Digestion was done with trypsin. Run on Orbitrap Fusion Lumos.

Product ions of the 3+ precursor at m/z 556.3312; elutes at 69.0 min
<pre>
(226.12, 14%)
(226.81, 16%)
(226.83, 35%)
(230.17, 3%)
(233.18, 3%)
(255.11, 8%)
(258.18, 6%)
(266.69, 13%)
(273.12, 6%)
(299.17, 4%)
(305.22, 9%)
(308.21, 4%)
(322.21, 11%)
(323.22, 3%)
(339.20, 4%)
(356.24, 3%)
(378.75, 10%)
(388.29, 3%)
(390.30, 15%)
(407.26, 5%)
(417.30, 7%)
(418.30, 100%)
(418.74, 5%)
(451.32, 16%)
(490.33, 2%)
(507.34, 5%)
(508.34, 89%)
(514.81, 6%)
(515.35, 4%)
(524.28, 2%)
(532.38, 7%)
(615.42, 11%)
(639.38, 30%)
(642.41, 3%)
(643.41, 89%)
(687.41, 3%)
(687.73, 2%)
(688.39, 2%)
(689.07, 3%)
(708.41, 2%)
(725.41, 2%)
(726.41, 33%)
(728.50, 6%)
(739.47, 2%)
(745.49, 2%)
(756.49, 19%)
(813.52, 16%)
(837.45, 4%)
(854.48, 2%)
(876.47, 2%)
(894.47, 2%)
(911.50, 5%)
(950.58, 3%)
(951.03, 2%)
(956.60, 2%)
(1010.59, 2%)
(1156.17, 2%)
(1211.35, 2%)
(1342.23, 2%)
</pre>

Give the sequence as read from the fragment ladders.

At charge 3+, a precursor m/z of 556.3312 gives a neutral mass of 1665.972 Da.

For the y series, read from the C-terminus and start from water plus a proton (19.018):
y1 451.32: +432.30 = K(+304.21)
y2 508.34: +57.02 = G
y3 639.38: +131.04 = M
y4 726.41: +87.03 = S
y5 854.48: +128.07 = Q
y6 911.50: +57.02 = G
From the last y ion to the intact peptide (MH+): 755.48 = a gap, left open

Beginning at a proton (1.007), read the b ions from the N-terminus:
b1 418.30: +417.29 = L/I with the terminal +304.21
b2 515.35: +97.05 = P
b3 643.41: +128.06 = Q
b4 756.49: +113.08 = L/I
b5 813.52: +57.03 = G

The peptide that matches is (tmtpro)-LPQLGQSMGK(tmtpro), with a calculated mass of 1665.973 Da. Note that the steps do not separate L from I.

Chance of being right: 0.99
Fragment annotation: {"226.12": "PQ internal", "255.11": "GQS-18 internal", "273.12": "GQS internal", "299.17": "QLG internal", "305.22": "whole tag", "339.20": "PQL internal", "390.30": "a1", "418.30": "b1", "418.74": "y5-18(2+)", "451.32": "y1", "490.33": "y2-18", "508.34": "y2", "515.35": "b2", "524.28": "PQLGQ internal", "615.42": "a3", "639.38": "y3", "643.41": "b3", "708.41": "y4-18", "726.41": "y4", "728.50": "a4", "739.47": "b4-17", "756.49": "b4", "813.52": "b5", "837.45": "y5-17", "854.48": "y5", "894.47": "y6-17", "911.50": "y6", "1010.59": "b7-18"}